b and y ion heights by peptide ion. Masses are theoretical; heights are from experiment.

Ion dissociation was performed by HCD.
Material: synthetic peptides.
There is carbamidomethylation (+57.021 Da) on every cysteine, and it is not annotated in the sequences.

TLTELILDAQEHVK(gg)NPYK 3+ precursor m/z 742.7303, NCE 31
147.113 4 y1
215.139 46 b2
310.176 3 y2
316.187 11 b3
407.229 21 y3
445.229 11 b4
500.272 2 y7^2+
521.272 13 y4
558.313 9 b5
564.793 2 y8^2+
628.823 2 y9^2+
664.341 28 y10^2+
671.397 3 b6
721.855 36 y11^2+
763.410 16 y5
778.397 92 y12^2+
834.939 92 y13^2+
862.478 10 y6
891.481 69 y14^2+
956.002 33 y15^2+
999.537 15 y7
1006.526 100 y16^2+
1063.068 1 y17^2+
1128.580 8 y8
1256.638 5 y9
1327.675 6 y10
1442.702 7 y11
1555.786 5 y12

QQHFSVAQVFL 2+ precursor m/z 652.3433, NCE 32
132.102 7 y1
279.170 100 y2
364.180 10 b6^2+
378.239 3 y3
394.183 12 b3
399.698 26 b7^2+
463.728 75 b8^2+
513.262 7 b9^2+
541.252 8 b4
628.284 9 b5
727.352 21 b6
798.389 51 b7
926.448 86 b8
1025.516 33 b9

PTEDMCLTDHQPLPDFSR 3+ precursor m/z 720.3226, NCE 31
175.119 7 y1
199.108 16 b2
262.151 2 y2
311.153 4 y5^2+
328.150 3 b3
409.219 26 y3
443.177 11 b4
524.246 2 y4
548.780 4 y9^2+
574.218 3 b5
600.737 7 b10^2+
606.294 2 y10^2+
621.299 35 y5
656.818 3 y11^2+
664.766 16 b11^2+
713.360 3 y12^2+
734.248 2 b6
734.383 4 y6
793.375 6 y13^2+
831.436 100 y7
847.332 1 b7
858.895 9 y14^2+
916.409 11 y15^2+
959.495 10 y8
980.930 15 y16^2+
1031.454 23 y17^2+
1063.407 6 b9
1096.553 8 y9
1200.466 4 b10
1211.580 5 y10
1312.628 5 y11
1328.525 2 b11
1425.712 2 y12